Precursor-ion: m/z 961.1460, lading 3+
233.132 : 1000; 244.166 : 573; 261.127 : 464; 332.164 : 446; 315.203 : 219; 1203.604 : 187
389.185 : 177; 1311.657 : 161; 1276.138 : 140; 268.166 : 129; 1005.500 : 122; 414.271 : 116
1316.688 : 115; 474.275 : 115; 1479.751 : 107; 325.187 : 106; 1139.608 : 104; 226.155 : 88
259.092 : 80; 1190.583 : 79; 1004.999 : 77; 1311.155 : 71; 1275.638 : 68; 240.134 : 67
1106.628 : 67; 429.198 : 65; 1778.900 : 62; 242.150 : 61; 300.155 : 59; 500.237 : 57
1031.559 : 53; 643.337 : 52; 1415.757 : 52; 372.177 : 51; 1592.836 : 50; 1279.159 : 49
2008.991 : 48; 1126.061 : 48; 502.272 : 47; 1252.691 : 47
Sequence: M[+15.9949]IAGLEEITEGELYIGDKLM[+15.9949]NDVAPK
Conf.: 99%
Modifications: oxidation on M1 and oxidation on M20
Chemical formula: C125H205N29O44S2
Calculated mass: 2880.4137 Da
Error: +0.9 ppm
Intensity explained: 97%
Protein's organism: Thermoclostridium stercorarium
Measured neutral mass: 2880.416 Da
Order not shown by the fragments: M1-I2, E7-I8, T9-E10, G11-E12, G16-D17, K18-M20, N21-D22, P25-K26
Fragment ions:
233.132 → a2
244.166 → y2
261.127 → b2
332.164 → b3
315.203 → y3
1203.604 → y11
389.185 → b4
1311.657 → y24++ isotope
1276.138 → y23++ isotope
268.166 → b3-CH4SO
1005.500 → y18++ isotope
414.271 → y4
1316.688 → y12
474.275 → a5
1479.751 → y13
325.187 → b4-CH4SO
1139.608 → y11-CH4SO
226.155 → y2-H2O
259.092 → EE internal
1190.583 → y21++
1004.999 → y18++
1311.155 → y24++
1275.638 → y23++
429.198 → GLEE internal
1778.900 → y16
242.150 → IAG internal
300.155 → GLE internal
1031.559 → y9
643.337 → y6
1415.757 → y13-CH4SO
372.177 → LEE internal
1592.836 → y14
1279.159 → y24-CH4SO++
2008.991 → y18
1126.061 → y20++
502.272 → b5
1252.691 → y12-CH4SO

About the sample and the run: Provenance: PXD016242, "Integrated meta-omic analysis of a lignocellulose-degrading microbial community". The sample: organism: SEM1b microbial consortium (Ruminiclostridium thermocellum, Coprothermobacter proteolyticus, Methanothermobacter thermautotrophicus and others); material: cells from culture; medium: spruce cellulose medium; time: 23 h. Proteins were digested with trypsin. Instrument: Q Exactive; fragmentation: HCD.